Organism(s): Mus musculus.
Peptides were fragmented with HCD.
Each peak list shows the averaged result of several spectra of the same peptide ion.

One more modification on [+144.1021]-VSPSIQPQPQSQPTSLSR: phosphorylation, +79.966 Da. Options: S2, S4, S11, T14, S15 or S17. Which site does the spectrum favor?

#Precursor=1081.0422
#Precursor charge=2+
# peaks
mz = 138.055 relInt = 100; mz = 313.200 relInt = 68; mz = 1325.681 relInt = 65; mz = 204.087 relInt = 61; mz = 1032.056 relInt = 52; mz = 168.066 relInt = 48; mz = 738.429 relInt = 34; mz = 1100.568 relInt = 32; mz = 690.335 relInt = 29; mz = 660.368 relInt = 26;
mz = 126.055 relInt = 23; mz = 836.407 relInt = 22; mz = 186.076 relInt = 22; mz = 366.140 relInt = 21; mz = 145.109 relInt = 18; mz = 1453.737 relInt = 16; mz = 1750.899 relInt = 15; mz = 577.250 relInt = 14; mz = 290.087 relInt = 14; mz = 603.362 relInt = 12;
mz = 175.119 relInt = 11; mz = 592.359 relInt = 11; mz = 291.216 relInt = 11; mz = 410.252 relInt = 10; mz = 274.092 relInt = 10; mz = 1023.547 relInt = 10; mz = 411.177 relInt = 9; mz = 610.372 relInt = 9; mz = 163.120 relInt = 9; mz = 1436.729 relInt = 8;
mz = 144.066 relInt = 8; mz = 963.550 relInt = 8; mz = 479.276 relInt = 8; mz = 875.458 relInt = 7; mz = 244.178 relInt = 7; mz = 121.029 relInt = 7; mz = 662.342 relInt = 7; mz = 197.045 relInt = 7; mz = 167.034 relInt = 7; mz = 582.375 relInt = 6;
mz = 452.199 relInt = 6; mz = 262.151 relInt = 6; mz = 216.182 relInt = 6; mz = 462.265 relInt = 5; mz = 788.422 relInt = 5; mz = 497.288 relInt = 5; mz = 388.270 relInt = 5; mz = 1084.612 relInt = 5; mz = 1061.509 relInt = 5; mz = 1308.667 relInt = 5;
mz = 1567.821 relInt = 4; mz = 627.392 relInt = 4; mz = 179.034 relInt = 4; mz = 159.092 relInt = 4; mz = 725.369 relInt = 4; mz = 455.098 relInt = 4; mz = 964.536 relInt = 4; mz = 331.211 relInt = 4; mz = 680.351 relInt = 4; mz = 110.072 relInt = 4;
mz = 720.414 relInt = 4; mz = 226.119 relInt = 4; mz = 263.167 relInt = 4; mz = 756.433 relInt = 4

The position is S2, as in [+144.1021]-VS[+79.9663]PSIQPQPQSQPTSLSR. What is seen for b2 at 411.177 and y16 at 1750.899 fits S2 and does not fit S4. What is seen for b6 at 836.407, y10 at 1100.568 and y12 at 1325.681 fits S2 and does not fit S11. ion(s): y6 at 660.368, y10 at 1100.568 and y12 at 1325.681 | fits: S2 | does not fit: T14.

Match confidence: very strong
Fragment ions: 175.12 is y1 | 262.15 is y2 | 462.27 is y4 | 660.37 is y6 | 788.42 is y7 | 875.46 is y8 | 1100.57 is y10 | 1325.68 is y12 | 1453.74 is y13 | 1750.90 is y16 | 244.18 is b1 | 411.18 is b2 | 836.41 is b6 | 1061.51 is b8 | 1308.67 is y12-17 | 1436.73 is y13-17 | 313.20 is b2-98 | 410.25 is b3-98 | 497.29 is b4-98 | 577.25 is b4-18 | 610.37 is b5-98 | 690.34 is b5-18 | 738.43 is b6-98 | 963.55 is b8-98 | 216.18 is a1 | 1032.06 is prec-98^2+ | 226.12 is int QP | 145.11 is intact tag